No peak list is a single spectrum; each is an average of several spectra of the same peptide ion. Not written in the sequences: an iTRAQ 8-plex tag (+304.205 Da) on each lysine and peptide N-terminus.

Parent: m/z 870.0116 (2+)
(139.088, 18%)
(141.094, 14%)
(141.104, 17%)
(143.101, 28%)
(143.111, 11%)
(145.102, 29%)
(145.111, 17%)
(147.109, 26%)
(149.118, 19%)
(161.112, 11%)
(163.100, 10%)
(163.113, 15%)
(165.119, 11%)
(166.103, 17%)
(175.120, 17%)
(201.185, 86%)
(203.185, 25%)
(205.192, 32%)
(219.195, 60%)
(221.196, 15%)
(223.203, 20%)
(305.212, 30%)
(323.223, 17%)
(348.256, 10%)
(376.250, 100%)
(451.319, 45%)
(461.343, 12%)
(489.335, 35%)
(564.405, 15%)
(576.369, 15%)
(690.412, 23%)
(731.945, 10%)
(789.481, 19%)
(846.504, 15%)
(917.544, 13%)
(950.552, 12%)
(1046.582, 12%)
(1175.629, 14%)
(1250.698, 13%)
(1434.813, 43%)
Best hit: ALSGGVGAEELK, 0.99
Chemical formula: C62[13C]14H131N19[15N]2O24
Calculated mass: 1738.0086 Da
Explained intensity: 40%
Bonds covered: 10 of 11
Protein's organism: Escherichia coli
Stretches of unproven order: none
Interpreted peaks: tag ion at 305.212 | a1 at 348.256 | b1 at 376.250 | y1 at 451.319 | a2 at 461.343 | b2 at 489.335 | y2 at 564.405 | b3 at 576.369 | b5 at 690.412 | b6 at 789.481 | b7 at 846.504 | b8 at 917.544 | y6 at 950.552 | b9 at 1046.582 | b10 at 1175.629 | y10 at 1250.698

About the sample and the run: Sampled organism(s): Escherichia coli. Ion dissociation was performed by HCD.